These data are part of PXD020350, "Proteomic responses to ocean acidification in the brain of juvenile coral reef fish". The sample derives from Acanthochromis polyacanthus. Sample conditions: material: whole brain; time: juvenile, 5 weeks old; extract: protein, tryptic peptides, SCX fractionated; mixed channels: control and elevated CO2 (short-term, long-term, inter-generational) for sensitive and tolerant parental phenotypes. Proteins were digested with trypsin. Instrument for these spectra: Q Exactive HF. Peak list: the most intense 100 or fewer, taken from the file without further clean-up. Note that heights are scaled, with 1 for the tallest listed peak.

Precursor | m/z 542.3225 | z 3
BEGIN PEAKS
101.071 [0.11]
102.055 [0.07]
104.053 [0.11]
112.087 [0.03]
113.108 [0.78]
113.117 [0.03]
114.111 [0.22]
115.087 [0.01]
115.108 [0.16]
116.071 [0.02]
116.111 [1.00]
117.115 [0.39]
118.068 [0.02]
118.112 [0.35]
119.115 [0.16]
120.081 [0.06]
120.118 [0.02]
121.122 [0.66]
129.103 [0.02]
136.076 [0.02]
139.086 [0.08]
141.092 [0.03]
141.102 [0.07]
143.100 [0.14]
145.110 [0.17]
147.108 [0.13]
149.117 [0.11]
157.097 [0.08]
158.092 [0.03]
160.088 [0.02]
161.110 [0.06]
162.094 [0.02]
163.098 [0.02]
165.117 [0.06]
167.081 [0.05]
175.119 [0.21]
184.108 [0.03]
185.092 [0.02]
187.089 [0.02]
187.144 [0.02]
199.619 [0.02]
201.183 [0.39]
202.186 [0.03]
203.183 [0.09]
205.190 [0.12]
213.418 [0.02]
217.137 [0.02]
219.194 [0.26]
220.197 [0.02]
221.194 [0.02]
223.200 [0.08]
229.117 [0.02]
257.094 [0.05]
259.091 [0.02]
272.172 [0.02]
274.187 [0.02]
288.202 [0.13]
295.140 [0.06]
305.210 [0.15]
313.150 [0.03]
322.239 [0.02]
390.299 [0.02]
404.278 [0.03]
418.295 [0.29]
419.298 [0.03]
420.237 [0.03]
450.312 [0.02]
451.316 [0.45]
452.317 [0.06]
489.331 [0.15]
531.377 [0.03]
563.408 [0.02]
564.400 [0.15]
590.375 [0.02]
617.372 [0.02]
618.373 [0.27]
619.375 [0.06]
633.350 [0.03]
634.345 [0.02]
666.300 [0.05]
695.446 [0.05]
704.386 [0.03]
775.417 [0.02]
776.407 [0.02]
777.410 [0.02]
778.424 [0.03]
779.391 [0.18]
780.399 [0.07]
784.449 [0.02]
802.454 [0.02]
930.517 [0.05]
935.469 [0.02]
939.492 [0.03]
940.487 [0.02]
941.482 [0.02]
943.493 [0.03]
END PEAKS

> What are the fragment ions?
tag reporter 116.111
tag reporter 113.108
tag reporter 121.122
y1 451.316
tag reporter 117.115
tag reporter 118.112
b1 418.295
b3 618.373
tag reporter 114.111
tag reporter 115.108
tag reporter 119.115
tag ion 305.210
b2 489.331
y2 564.400
immonium Q 101.071
immonium M 104.053
immonium E 102.055
b3+i 619.375
y1+i 452.317
PSQ-H2O internal 295.140
y3 695.446
b6 930.517
b1+i 419.298
tag reporter 113.117
PSQ internal 313.150
tag reporter 120.118
y2-NH3^2 274.187
a3 590.375
b5 802.454
b5-H2O 784.449
a1 390.299

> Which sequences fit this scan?
[+304.2054]-LAEPSQMLK[+304.2054]
Estimated probability: 0.99

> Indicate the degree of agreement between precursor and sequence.
Expected m/z 542.3233; deviation -1.4 ppm.

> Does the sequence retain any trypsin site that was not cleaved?
The peptide contains none.

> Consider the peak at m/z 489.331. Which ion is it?
The ion at m/z 489.331 is b2, corresponding to the first 2 residues (LA), charge 1+.